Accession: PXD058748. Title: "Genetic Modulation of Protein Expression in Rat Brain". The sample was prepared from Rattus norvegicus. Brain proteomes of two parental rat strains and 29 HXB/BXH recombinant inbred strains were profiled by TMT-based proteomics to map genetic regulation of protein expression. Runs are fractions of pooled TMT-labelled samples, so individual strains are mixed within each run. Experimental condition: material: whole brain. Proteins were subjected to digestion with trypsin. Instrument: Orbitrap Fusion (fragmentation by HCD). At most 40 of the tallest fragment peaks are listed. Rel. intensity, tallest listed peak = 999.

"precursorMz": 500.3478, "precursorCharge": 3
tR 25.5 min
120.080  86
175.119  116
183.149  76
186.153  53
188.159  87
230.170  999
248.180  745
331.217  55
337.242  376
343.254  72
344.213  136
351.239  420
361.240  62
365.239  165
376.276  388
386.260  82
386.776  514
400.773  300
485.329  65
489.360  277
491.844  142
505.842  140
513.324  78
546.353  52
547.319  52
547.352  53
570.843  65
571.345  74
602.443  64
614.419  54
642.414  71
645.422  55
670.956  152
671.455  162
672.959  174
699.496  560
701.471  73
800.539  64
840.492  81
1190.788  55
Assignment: [+229.1629]-NK[+229.1629]VPIIK[+229.1629] (99%)
Elemental formula: C62[13C]12H130N13[15N]3O15
Theoretical neutral mass: 1498.0215 Da
Share of listed intensity explained: 47%
Neutral mass: 1498.022 Da
What each peak is:
ion	m/z
intact tag	230.170
b1+	344.213
b2++	351.239
y1+	376.276
b3++	400.773
y2+	489.360
b5++	505.842
y3+	602.443
y4+	699.496
b2+	701.471
b3+	800.539